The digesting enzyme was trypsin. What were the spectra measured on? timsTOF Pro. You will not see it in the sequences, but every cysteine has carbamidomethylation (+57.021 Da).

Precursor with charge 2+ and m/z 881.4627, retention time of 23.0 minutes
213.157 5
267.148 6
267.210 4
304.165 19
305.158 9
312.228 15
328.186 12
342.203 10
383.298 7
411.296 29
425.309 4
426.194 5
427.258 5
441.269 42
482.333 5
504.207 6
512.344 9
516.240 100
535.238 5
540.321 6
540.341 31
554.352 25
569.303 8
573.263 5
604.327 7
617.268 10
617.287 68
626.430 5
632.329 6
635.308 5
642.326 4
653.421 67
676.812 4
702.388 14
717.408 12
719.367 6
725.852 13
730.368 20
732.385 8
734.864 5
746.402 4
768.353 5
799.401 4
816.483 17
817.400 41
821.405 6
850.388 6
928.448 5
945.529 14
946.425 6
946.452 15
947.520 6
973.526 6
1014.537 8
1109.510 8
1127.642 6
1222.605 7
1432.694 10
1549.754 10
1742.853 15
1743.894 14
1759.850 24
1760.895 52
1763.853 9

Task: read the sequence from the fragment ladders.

In neutral form, the 2+ precursor at m/z 881.4627 has a mass of 1760.911 Da.

Series: y; read from: C-terminus; start: water plus a proton (19.018):
y2 304.165: +285.147 = a gap consistent with E + R, or V + W
y4 516.240: +212.075 = a gap consistent with D + P
y5 617.287: +101.047 = T
y6 730.368: +113.081 = L/I
y7 817.400: +87.032 = S
y8 946.452: +129.052 = E
y9 1109.510: +163.058 = Y
y10 1222.605: +113.095 = L/I
Difference between MH+ and the last y ion: 539.31 = a gap that this step does not resolve

The b ions, taken from the N-terminus, build up from a proton (1.007):
b2 213.157: +212.150 = a gap consistent with L/I + V
b3 312.228: +99.071 = V
b4 411.296: +99.068 = V
b5 540.341: +129.045 = E
b6 653.421: +113.080 = L/I
b7 816.483: +163.062 = Y
b8 945.529: +129.046 = E

Combined: [212.150]VVELYESLT[212.075][285.147]. These steps give only the mass of each gap. Leu and Ile weigh the same, so both are written L.

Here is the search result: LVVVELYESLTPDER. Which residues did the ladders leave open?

- LV: calculated 212.152, observed 212.150
- PD: calculated 212.080, observed 212.075
- ER: calculated 285.144, observed 285.147
Calculated mass 1760.920 Da; observed 1760.911 Da.

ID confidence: almost certain, 99%
Fragment assignments: [(304.165, "y2"), (516.240, "y4"), (617.287, "y5"), (730.368, "y6"), (817.400, "y7"), (946.452, "y8"), (1109.510, "y9"), (1222.605, "y10"), (725.852, "y12++"), (1549.754, "y13"), (213.157, "b2"), (312.228, "b3"), (411.296, "b4"), (540.341, "b5"), (653.421, "b6"), (816.483, "b7"), (945.529, "b8"), (799.401, "y7-H2O"), (928.448, "y8-H2O"), (1432.694, "y12-H2O"), (1014.537, "b9-H2O"), (1127.642, "b10-H2O"), (383.298, "a4"), (512.344, "a5"), (328.186, "int. VVE"), (342.203, "int. VEL"), (441.269, "int. VVEL"), (535.238, "int. ELYE")]